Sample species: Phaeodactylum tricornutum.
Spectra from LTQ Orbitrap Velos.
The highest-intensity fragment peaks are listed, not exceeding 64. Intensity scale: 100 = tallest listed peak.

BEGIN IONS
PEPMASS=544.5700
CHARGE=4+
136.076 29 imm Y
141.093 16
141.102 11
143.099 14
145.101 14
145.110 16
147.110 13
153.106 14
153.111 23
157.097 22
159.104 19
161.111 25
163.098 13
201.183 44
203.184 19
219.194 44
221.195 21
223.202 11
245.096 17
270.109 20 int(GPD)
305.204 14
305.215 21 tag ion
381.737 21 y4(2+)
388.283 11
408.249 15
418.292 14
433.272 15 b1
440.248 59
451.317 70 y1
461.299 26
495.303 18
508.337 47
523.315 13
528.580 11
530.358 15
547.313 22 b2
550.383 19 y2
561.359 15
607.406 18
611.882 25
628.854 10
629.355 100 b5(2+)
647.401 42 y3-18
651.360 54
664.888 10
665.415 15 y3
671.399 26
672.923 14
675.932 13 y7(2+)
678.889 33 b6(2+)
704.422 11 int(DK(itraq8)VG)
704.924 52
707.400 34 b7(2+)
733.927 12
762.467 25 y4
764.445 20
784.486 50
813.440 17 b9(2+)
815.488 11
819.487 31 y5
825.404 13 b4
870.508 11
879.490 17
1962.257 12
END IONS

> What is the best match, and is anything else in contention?
1. (itraq8)-QNYDK(itraq8)VGPDVK(itraq8), 99%

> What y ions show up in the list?
y1, y2, y3, y4, y5 and y7.

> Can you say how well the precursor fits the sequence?
Theoretical m/z 544.5689; mass error +2.1 ppm.